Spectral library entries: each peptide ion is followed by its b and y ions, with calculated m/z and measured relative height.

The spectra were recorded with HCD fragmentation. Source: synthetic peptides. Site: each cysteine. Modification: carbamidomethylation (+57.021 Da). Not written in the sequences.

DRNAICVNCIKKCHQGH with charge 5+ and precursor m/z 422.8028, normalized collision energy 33
156.077 85 y(1)
193.593 1 b(3)^2
213.098 15 y(2)
229.111 2 b(4)^2
272.135 8 b(2)
319.627 1 y(5)^2
341.157 7 y(3)
383.674 4 y(6)^2
386.178 49 b(3)
389.855 1 y(9)^3
427.869 5 y(10)^3
447.722 7 y(7)^2
457.215 100 b(4)
460.892 5 y(11)^3
478.216 7 y(4)
504.264 6 y(8)^2
514.236 10 y(12)^3
570.299 9 b(5)
584.279 11 y(9)^2
638.246 6 y(5)
641.301 26 y(10)^2
690.835 6 y(11)^2
766.341 6 y(6)
894.436 5 y(7)
1007.520 2 y(8)

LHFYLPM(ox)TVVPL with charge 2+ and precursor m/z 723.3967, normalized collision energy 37
229.155 100 y(2)
251.150 15 b(2)
386.213 9 b(6)^2
398.219 14 b(3)
561.282 10 b(4)
674.366 53 b(5)
675.375 7 y(6)
918.454 3 b(7)
1019.502 5 b(8)

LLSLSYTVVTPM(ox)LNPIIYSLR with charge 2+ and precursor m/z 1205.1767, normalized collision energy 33
175.119 12 y(1)
227.175 20 b(2)
314.207 24 b(3)
375.235 13 y(3)
538.298 29 y(4)
651.382 9 y(5)
861.519 42 y(7)
975.562 17 y(8)
1332.734 100 y(11)
1433.782 90 y(12)
1434.791 46 b(13)
1532.850 62 y(13)
1631.919 26 y(14)
1732.967 12 y(15)

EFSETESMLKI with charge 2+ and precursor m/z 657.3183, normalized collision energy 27
132.102 17 y(1)
260.197 62 y(2)
277.118 23 b(2)
364.150 3 b(3)
373.281 18 y(3)
411.225 2 y(7)^2
504.321 11 y(4)
519.263 6 y(9)^2
591.353 30 y(5)
592.797 4 y(10)^2
720.396 31 y(6)
821.444 69 y(7)
941.356 3 b(8)
950.486 27 y(8)
1037.518 100 y(9)
1054.440 5 b(9)
1184.587 4 y(10)

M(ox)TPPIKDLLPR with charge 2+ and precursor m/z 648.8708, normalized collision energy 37
175.119 10 y(1)
249.090 15 b(2)
272.172 14 y(2)
371.235 5 y(6)^2
385.256 5 y(3)
427.777 1 y(7)^2
476.303 34 y(8)^2
498.340 39 y(4)
524.829 100 y(9)^2
613.367 23 y(5)
741.462 30 y(6)
854.546 16 y(7)
951.599 63 y(8)
1048.651 53 y(9)
1149.699 1 y(10)